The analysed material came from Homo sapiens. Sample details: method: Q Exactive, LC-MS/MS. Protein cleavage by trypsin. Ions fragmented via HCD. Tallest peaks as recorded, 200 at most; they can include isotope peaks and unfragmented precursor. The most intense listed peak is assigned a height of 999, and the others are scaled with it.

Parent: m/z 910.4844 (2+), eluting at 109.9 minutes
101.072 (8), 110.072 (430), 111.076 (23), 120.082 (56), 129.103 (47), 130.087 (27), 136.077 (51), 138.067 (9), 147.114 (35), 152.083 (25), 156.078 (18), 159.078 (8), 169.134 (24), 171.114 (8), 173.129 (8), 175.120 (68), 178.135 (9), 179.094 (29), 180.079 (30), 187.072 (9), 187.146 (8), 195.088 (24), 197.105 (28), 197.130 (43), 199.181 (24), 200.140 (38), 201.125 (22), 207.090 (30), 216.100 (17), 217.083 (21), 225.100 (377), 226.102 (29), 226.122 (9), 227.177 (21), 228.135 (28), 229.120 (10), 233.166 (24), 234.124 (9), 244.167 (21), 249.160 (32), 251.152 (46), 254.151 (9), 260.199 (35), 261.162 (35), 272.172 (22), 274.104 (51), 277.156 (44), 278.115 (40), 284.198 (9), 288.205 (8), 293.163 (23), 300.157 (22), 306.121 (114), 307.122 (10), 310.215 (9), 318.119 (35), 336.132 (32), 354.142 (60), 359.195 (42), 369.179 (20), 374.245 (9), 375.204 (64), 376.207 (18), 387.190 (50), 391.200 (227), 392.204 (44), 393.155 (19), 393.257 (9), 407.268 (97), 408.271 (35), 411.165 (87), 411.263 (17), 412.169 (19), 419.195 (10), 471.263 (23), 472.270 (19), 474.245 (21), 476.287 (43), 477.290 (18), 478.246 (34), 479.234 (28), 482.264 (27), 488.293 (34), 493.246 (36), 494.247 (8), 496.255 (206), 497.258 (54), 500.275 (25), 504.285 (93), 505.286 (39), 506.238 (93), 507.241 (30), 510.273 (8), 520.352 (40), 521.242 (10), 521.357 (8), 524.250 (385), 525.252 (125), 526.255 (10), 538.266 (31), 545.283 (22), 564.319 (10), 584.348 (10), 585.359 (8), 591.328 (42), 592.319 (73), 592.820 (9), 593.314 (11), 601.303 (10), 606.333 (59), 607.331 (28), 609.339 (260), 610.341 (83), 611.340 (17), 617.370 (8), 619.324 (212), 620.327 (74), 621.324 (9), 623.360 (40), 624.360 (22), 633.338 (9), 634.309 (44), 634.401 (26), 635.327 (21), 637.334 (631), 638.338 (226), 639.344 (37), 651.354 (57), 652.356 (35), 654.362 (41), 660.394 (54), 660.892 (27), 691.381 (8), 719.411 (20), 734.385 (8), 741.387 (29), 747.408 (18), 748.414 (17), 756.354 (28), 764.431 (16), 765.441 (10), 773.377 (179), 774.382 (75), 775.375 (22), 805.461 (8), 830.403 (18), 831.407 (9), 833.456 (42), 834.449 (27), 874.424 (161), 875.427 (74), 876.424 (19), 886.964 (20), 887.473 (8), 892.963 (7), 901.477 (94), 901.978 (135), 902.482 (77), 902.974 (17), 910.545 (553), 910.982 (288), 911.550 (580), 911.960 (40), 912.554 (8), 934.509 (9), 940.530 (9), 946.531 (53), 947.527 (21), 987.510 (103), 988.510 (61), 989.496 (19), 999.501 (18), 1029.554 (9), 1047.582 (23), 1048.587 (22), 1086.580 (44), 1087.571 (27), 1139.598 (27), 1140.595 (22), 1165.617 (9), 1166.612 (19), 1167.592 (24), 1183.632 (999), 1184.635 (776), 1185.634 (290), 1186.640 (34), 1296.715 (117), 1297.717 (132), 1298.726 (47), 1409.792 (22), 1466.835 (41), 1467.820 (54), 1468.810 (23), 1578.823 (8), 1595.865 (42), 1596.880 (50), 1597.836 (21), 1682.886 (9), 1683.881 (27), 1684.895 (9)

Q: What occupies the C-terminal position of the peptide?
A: Arginine, R.

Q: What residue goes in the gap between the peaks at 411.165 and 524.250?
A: The gap equals 113.085 and corresponds to leucine or isoleucine (L/I), which has a residue mass of 113.084.

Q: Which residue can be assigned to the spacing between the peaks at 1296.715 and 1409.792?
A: Here the gap is 113.077, a match for leucine or isoleucine (L/I) with its residue mass of 113.084.

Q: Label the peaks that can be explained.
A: 175.120 -> y1, 474.245 -> y4, 545.283 -> y5, 773.377 -> y7, 874.424 -> y8, 987.510 -> y9, 1086.580 -> y10, 1183.632 -> y11, 592.319 -> y11++, 1296.715 -> y12, 1409.792 -> y13, 1466.835 -> y14, 1595.865 -> y15, 1682.886 -> y16, 225.100 -> b2, 354.142 -> b3, 411.165 -> b4, 524.250 -> b5, 637.334 -> b6, 734.385 -> b7, 833.456 -> b8, 1047.582 -> b10, 756.354 -> y7-NH3, 1165.617 -> y11-H2O, 1166.612 -> y11-NH3, 207.090 -> b2-H2O, 336.132 -> b3-H2O, 393.155 -> b4-H2O, 506.238 -> b5-H2O, 619.324 -> b6-H2O, 197.105 -> a2, 496.255 -> a5, 609.339 -> a6, 805.461 -> a8, 901.477 -> parent-H2O++, 901.978 -> parent-NH3++, 159.078 -> internal EG-CO, 169.134 -> internal PV-CO, 171.114 -> internal GL, 187.072 -> internal EG, 197.130 -> internal PV, 199.181 -> internal LL-CO, 217.083 -> internal SE, 227.177 -> internal LL, 274.104 -> internal SEG, 284.198 -> internal GLL, 300.157 -> internal EGL, 310.215 -> internal LPV, 387.190 -> internal SEGL, 411.263 -> internal PVIT, 101.072 -> immonium Q, 110.072 -> immonium H, 111.076 -> immonium H isotope, 226.102 -> b2 isotope, 412.169 -> b4 isotope, 497.258 -> a5 isotope, 507.241 -> b5-H2O isotope, 525.252 -> b5 isotope, 526.255 -> b5 2nd isotope, 592.820 -> y11++ isotope, 610.341 -> a6 isotope, 611.340 -> a6 2nd isotope, 620.327 -> b6-H2O isotope, 638.338 -> b6 isotope, 639.344 -> b6 2nd isotope, 774.382 -> y7 isotope, 875.427 -> y8 isotope, 876.424 -> y8 2nd isotope, 902.482 -> parent-NH3++ isotope, 988.510 -> y9 isotope, 1048.587 -> b10 isotope, 1184.635 -> y11 isotope, 1185.634 -> y11 2nd isotope, 1186.640 -> y11 3rd isotope, 1297.717 -> y12 isotope, 1298.726 -> y12 2nd isotope, 1596.880 -> y15 isotope

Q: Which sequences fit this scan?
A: HSEGLLPVITPMAGNQR (confidence 99%)

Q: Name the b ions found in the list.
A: b2, b3, b4, b5, b6, b7, b8 and b10.

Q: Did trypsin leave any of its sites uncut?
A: No site was missed.

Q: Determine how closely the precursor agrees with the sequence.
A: Error +7.2 ppm vs. calculated m/z 910.4778.